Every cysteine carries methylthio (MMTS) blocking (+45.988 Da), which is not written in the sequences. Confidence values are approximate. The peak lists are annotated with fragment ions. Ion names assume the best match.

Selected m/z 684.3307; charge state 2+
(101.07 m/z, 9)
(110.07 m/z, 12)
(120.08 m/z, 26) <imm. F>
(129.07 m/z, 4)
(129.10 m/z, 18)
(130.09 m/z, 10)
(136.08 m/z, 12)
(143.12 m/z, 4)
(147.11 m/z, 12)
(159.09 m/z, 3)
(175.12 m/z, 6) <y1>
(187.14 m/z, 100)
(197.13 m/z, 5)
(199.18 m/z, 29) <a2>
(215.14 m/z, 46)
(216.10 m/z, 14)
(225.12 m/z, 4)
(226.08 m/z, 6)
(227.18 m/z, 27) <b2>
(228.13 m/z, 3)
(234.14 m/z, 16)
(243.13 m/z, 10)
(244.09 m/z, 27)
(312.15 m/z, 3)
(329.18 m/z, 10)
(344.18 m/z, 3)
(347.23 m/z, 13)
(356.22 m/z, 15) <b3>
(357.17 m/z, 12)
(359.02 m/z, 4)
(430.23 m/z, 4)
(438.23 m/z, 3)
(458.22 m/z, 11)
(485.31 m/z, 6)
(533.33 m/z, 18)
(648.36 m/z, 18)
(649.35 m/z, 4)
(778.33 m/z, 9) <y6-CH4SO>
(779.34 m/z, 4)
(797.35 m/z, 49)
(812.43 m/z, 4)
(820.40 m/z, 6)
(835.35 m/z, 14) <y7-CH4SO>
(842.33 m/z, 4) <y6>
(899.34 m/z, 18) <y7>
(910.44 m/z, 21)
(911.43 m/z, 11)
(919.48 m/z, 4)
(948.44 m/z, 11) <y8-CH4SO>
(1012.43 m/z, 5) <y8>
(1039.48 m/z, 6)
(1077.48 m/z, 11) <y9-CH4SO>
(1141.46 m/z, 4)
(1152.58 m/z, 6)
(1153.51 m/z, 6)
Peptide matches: {"ILEIGFEDEM[+15.9949]R": 0.99}
Modified residues: oxidation on M10
Chemical formula: C59H94N14O21S
Precursor mass error: +2.2 ppm
Backbone bonds with an ion: 5 of 10
Protein: ATP-dependent RNA helicase HAS1 (HAS1, Q03532)
Residues: 201-211
Species: Saccharomyces cerevisiae
Neutral mass: 1366.647 Da

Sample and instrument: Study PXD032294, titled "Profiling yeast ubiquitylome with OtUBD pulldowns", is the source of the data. Derived from Saccharomyces cerevisiae. The sample: material: whole cell lysate, affinity pulldown eluate; medium: YPD; time: mid-exponential phase. Enzyme used for proteolysis: trypsin. Run on Q Exactive.